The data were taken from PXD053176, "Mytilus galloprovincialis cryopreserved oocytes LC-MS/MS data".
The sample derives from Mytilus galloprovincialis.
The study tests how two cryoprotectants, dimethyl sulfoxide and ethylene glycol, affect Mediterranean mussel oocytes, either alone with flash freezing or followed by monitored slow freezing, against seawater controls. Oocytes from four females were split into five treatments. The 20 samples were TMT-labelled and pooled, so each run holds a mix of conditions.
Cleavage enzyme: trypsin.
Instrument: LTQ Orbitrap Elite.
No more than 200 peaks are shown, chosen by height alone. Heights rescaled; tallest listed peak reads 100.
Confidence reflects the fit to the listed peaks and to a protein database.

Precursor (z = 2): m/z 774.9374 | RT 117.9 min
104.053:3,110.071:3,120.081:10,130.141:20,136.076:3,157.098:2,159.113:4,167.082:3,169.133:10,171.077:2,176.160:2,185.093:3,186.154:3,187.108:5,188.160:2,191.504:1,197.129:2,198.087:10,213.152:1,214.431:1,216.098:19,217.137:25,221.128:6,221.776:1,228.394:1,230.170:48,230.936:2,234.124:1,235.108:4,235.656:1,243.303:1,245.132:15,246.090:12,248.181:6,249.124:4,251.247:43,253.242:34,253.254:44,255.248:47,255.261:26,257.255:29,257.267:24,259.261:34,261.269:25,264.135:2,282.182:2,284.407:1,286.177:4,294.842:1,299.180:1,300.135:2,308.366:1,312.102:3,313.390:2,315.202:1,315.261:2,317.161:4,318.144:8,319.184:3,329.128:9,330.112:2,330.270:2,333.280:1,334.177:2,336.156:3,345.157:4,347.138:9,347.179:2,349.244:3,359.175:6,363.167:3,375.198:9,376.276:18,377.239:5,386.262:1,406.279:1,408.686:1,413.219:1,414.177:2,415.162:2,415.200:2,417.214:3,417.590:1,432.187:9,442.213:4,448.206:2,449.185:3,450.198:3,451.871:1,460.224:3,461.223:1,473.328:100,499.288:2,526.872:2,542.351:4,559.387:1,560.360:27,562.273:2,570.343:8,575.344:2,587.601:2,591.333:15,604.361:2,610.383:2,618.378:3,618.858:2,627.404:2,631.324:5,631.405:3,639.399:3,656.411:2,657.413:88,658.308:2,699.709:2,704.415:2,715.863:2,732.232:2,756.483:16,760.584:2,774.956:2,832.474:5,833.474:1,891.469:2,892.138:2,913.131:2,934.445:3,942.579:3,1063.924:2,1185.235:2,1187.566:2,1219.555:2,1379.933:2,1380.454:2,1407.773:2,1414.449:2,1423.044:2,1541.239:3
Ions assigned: 104.053 -> imm. M, 120.081 -> imm. F, 130.141 -> reporter ion, 217.137 -> a2, 230.170 -> cleaved tag, 245.132 -> b2, 286.177 -> internal SVV, 318.144 -> internal TFS-H2O, 329.128 -> internal MNT-H2O, 334.177 -> internal FSV, 336.156 -> internal TFS, 345.157 -> internal NTF-H2O, 347.138 -> internal MNT, 359.175 -> b3, 363.167 -> internal NTF, 376.276 -> y1, 442.213 -> b4-H2O, 450.198 -> internal NTFS, 460.224 -> b4, 461.223 -> b4 13C, 473.328 -> y2, 542.351 -> y3-H2O, 560.360 -> y3, 639.399 -> y4-H2O, 657.413 -> y4, 756.483 -> y5, 942.579 -> y7
Putative peptide: IMNTFSVVPSPK(+229.16)
Reliability: secure
Lower-ranked matches: none in contention
Modifications: a TMT 6/10/11-plex tag on K12 | Monoisotopic mass: 1547.8584 Da | Intensity explained: 42% | Backbone bonds with an ion: 9 of 11 | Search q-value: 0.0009 | Measured neutral mass: 1547.860 Da | Order not shown by the fragments: I1-M2, S6-V7